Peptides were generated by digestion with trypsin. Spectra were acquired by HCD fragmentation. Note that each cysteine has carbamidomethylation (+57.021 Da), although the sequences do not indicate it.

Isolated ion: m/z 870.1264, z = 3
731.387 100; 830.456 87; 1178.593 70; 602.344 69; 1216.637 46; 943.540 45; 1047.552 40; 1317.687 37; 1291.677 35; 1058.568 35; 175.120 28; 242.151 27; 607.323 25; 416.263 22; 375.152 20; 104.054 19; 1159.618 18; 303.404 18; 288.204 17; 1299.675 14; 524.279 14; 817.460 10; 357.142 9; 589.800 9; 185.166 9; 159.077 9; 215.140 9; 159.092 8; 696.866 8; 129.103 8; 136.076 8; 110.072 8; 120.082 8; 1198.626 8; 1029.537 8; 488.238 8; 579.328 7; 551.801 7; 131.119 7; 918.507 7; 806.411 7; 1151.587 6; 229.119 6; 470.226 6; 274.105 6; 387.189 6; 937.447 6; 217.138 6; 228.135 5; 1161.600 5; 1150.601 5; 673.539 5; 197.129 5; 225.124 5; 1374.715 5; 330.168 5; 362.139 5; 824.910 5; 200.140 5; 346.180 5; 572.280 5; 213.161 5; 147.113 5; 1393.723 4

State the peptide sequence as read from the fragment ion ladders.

Given a precursor m/z of 870.1264 and a charge of 3+, the neutral mass equals 2607.357 Da.

y series (read from the C-terminus; start 19.018, water plus a proton):
y1 175.120: +156.102 = R
y2 288.204: +113.084 = L/I
y3 416.263: +128.059 = Q
y4 602.344: +186.081 = W
y5 731.387: +129.043 = E
y6 830.456: +99.069 = V
y7 943.540: +113.084 = L/I
y8 1058.568: +115.028 = D
y9 1159.618: +101.050 = T
y10 1216.637: +57.019 = G
y11 1317.687: +101.050 = T
From the last y ion to the intact peptide (MH+): 1290.68 = residues not identified by this step

b series, read from the N-terminus, starting from a proton (1.007):
b2 242.151: +241.144 = a gap that could be L/I + Q
b 607.323: +365.172 = residues not identified by this step
b 817.460: +210.137 = a gap that could be L/I + P
b 918.507: +101.047 = T
b 1047.552: +129.045 = E
b 1178.593: +131.041 = M
b 1291.677: +113.084 = L/I

Result: [241.144][365.172][210.137]TEMLTGTDLVEWQLR, incomplete where a mass is shown. Read L as L or I.

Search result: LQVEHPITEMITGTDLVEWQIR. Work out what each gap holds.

241.144 Da is LQ, whose residues add up to 241.143.
365.172 Da is VEH, whose residues add up to 365.170.
210.137 Da is PI, whose residues add up to 210.137.
Whole peptide: calculated 2607.337 Da, measured 2607.357.

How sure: secure
Annotation:
175.12 → y1 +R
288.20 → y2 +I
416.26 → y3 +Q
602.34 → y4 +W
731.39 → y5 +E
830.46 → y6 +V
943.54 → y7 +L
1058.57 → y8 +D
1159.62 → y9 +T
1216.64 → y10 +G
1317.69 → y11 +T
242.15 → b2 +LQ
607.32 → b5 +VEH
817.46 → b7 +PI
918.51 → b8 +T
1047.55 → b9 +E
524.28 → b9++
1178.59 → b10 +M
589.80 → b10++
1291.68 → b11 +I
696.87 → b12++ +T
1198.63 → y10-H2O
1299.68 → y11-H2O
225.12 → b2-NH3
1029.54 → b9-H2O
1374.72 → b12-H2O
579.33 → a5
1150.60 → a10
159.08 → internal-TG
185.17 → internal-LV-CO
197.13 → internal-IT-H2O
200.14 → internal-QV-CO
213.16 → internal-LV
215.14 → internal-IT
228.14 → internal-QV
229.12 → internal-VE
274.11 → internal-GTD
330.17 → internal-TDL
346.18 → internal-MIT
362.14 → internal-TEM
375.15 → internal-TGTD
387.19 → internal-GTDL
572.28 → internal-PITEM
104.05 → imm. M
110.07 → imm. H
159.09 → imm. W